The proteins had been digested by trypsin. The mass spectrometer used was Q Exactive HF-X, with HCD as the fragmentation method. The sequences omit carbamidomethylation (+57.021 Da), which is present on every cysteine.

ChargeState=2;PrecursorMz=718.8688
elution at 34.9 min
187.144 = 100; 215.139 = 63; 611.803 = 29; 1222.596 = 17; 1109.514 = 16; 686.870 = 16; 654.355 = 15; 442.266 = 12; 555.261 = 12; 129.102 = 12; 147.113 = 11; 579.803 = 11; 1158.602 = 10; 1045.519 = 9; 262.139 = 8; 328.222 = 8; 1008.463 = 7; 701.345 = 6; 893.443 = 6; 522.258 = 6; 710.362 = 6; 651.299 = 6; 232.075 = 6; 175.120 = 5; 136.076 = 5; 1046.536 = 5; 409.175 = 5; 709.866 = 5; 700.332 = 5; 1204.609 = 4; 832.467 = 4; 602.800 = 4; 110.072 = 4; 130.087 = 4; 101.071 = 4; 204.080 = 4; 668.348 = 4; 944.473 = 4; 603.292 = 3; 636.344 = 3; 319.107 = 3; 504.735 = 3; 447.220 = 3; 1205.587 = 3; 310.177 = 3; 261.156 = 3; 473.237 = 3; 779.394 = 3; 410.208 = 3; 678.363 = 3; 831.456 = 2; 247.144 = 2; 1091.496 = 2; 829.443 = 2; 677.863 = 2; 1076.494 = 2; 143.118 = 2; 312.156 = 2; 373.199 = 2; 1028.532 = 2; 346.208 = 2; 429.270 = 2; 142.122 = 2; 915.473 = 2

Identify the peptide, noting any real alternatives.
TILTDNKELM(+15.99)DK
Posterior probability: 99%

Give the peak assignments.
- 187.14: a2
- 215.14: b2
- 611.80: y10++
- 1222.60: y10
- 1109.51: y9
- 686.87: p-CH4SO++
- 555.26: y9++
- 129.10: y1-H2O
- 147.11: y1
- 579.80: y10-CH4SO++
- 1158.60: y10-CH4SO
- 1045.52: y9-CH4SO
- 262.14: y2
- 328.22: b3
- 1008.46: y8
- 893.44: y7
- 522.26: y4
- 710.36: p-NH3++
- 651.30: y5
- 409.18: y3
- 709.87: p-H2O++
- 602.80: y10-H2O++
- 130.09: y1-NH3
- 668.35: y11++
- 944.47: y8-CH4SO
- 603.29: y10-NH3++
- 636.34: y11-CH4SO++
- 504.74: y8++
- 447.22: y7++
- 779.39: y6
- 1091.50: y9-H2O
- 829.44: y7-CH4SO
- 429.27: b4
- 915.47: b8

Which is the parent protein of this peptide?
FtsH protease (FTSH, D8LBE1), residues 675 to 686.

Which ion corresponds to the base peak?
What appears at m/z 187.144 is a2, namely the first 2 residues (TI), charge 1+, minus CO.

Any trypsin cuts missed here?
Yes, 1; the enzyme did not cut after K7.